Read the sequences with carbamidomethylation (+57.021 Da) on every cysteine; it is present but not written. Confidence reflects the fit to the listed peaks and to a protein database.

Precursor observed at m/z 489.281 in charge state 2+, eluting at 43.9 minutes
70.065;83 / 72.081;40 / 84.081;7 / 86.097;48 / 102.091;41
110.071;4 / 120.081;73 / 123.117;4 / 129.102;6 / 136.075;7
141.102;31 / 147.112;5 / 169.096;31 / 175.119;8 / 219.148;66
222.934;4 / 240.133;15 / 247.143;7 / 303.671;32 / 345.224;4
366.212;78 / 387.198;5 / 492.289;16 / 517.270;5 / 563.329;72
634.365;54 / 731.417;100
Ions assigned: 175.12 is y1 +R, 345.22 is y3 +LG, 492.29 is y4 +F, 563.33 is y5 +A, 634.37 is y6 +A, 731.42 is y7 +P, 366.21 is y7^2+, 247.14 is b2 +VF, 219.15 is a2, 141.10 is internal PA-CO, 169.10 is internal PA, 240.13 is internal PAA, 387.20 is internal FPAA, 70.07 is immonium P, 72.08 is immonium V, 86.10 is immonium L/I, 120.08 is immonium F
Peptide matches:
1. VFPAAFLGR (confidence 99%)
Modified residues: none | Monoisotopic mass: 976.5494 Da | Share of listed intensity explained: 86% | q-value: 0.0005 | Measured neutral mass: 976.547 Da

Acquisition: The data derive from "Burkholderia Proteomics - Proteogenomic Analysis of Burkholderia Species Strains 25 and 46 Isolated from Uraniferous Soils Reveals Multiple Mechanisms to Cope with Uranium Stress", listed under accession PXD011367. Species: Burkholderia sp. H5.7(2011). Cell pellets lysed in SDS buffer with freeze-thaw and bead beating; SDS-PAGE lanes cut into four sections, in-gel trypsin digestion; nanoLC C18 60 min gradient, Q Exactive HF data-dependent MS/MS; three technical replicates. Recorded for this sample: strain: SRS-46; genome: SAMN08567954; material: cells; treatment: uranyl nitrate; dose: 1000 µM uranium; time: 1 day; medium: 4 M medium with 0.04% yeast extract. The digest was prepared with trypsin.